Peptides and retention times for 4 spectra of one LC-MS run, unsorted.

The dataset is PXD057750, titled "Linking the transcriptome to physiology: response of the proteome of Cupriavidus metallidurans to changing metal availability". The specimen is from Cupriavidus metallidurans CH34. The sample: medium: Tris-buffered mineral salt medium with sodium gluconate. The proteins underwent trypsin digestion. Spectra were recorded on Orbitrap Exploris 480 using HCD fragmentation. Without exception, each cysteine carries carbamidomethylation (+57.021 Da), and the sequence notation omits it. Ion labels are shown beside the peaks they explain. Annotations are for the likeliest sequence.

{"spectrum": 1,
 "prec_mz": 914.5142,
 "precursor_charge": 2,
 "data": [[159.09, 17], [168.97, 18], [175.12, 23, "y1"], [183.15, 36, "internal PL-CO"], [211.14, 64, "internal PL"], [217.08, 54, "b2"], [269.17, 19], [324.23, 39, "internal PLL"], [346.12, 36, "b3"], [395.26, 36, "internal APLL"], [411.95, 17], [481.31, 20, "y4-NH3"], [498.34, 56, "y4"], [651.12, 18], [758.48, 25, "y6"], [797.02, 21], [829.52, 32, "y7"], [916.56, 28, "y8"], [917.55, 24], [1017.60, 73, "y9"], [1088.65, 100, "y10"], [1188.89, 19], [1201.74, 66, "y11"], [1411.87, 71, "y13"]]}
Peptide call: TDEAPLLATSAFLPIIR
Estimated confidence: firm, 99%
RT: 173.6 min

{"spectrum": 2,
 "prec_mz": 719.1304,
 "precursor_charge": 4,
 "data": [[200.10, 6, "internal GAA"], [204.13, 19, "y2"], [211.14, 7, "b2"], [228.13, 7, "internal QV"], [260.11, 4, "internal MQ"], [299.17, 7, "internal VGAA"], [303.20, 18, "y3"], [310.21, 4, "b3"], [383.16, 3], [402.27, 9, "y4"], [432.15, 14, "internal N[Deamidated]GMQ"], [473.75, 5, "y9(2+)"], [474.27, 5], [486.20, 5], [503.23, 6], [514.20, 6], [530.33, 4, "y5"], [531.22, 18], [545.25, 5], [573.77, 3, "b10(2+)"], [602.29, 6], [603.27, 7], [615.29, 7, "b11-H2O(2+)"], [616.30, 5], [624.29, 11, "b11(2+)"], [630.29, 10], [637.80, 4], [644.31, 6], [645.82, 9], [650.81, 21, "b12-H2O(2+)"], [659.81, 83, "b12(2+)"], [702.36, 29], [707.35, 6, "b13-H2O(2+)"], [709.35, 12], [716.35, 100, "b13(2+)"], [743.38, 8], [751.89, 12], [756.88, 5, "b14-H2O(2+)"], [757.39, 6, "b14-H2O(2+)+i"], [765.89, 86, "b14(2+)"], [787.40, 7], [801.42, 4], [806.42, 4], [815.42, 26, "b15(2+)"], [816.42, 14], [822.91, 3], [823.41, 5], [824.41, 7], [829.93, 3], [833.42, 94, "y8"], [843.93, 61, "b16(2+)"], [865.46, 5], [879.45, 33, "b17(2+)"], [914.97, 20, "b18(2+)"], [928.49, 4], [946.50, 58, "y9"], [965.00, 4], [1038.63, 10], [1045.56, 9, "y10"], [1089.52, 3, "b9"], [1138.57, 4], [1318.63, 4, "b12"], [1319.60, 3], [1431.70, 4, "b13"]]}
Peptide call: IPVFHDDQHGTAIVVGAAVIN[Deamidated]GMQVVGK
Estimated confidence: good, 95%
RT: 111.7 min

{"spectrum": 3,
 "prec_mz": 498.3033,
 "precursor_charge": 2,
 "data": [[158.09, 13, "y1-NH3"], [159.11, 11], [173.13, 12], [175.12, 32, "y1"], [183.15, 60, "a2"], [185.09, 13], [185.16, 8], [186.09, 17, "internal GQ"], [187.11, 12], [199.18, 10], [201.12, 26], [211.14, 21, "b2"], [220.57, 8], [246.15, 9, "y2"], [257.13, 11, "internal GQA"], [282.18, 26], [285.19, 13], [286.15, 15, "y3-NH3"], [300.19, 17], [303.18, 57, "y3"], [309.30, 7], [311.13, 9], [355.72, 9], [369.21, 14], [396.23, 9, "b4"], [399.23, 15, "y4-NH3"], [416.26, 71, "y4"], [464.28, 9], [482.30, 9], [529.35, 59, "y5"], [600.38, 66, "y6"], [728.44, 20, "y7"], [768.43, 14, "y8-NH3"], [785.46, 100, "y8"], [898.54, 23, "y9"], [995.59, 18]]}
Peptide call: PIGQALLGAR
Estimated confidence: firm, 99%
RT: 133.8 min

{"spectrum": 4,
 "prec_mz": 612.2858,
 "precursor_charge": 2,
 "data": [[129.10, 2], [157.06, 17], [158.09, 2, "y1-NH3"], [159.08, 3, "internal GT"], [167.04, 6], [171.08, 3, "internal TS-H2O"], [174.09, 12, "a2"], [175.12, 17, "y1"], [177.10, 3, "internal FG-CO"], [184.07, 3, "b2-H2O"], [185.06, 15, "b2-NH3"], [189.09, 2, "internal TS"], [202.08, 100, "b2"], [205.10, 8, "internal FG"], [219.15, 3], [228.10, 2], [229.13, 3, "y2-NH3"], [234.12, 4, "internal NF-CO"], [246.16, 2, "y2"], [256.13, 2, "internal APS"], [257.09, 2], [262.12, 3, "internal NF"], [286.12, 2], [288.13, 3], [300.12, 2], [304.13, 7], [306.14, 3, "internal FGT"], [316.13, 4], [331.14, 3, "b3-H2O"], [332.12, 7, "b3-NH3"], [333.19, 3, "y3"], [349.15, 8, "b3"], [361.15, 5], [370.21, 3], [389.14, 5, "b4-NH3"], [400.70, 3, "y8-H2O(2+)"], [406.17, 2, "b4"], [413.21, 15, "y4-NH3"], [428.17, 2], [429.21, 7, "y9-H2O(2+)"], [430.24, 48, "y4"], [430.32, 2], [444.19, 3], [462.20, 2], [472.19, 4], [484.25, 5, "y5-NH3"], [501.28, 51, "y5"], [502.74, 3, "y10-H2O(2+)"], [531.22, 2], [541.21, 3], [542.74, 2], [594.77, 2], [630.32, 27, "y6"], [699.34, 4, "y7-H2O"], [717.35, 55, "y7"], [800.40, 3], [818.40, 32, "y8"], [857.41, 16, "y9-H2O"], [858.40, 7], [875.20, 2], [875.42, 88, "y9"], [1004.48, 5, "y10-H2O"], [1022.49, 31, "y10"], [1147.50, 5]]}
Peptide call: SNFGTSEAPSAR
Estimated confidence: firm, 99%
RT: 27.9 min